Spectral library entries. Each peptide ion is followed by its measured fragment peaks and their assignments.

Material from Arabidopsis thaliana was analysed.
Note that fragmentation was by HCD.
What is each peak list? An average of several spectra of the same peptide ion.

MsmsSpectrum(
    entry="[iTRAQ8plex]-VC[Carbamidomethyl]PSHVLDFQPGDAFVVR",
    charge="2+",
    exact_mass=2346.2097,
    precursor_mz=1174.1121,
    peakList=[
    (109.497,101),
    (110.071,175,"immonium H"),
    (145.101,76),
    (147.109,50),
    (175.118,253,"y1"),
    (201.184,72),
    (209.140,56,"internal HV-CO"),
    (219.112,87,"internal AF"),
    (225.098,55,"internal SH"),
    (237.134,73,"internal HV"),
    (257.160,99,"y2-NH3"),
    (270.108,199,"internal PGD"),
    (274.187,61,"y2"),
    (304.140,60,"internal PSH-H2O"),
    (304.225,97),
    (305.209,97,"cleaved tag"),
    (318.181,96,"internal AFV"),
    (322.151,95,"internal PSH"),
    (341.145,163,"internal PGDA"),
    (376.282,137,"a1"),
    (381.138,61),
    (404.277,572,"b1"),
    (421.218,92,"internal PSHV"),
    (452.177,61),
    (454.186,75),
    (460.218,120),
    (465.245,61,"internal HVLD"),
    (473.298,166),
    (482.180,73,"internal C[Carbamidomethyl]PSH"),
    (488.213,167,"internal DFQP"),
    (536.313,142,"a2"),
    (553.252,80),
    (559.285,75,"y10-H2O²⁺"),
    (564.308,209,"b2"),
    (581.250,75),
    (587.280,97,"internal PGDAFV"),
    (591.361,999,"y5"),
    (606.818,54),
    (649.329,63,"internal PSHVLD"),
    (843.433,64,"y8-NH3"),
    (857.458,123,"a5"),
    (860.461,270,"y8"),
    (885.453,127,"b5"),
    (1135.585,337,"y10"),
    (1363.703,69,"y12")
]
)
Certainty: high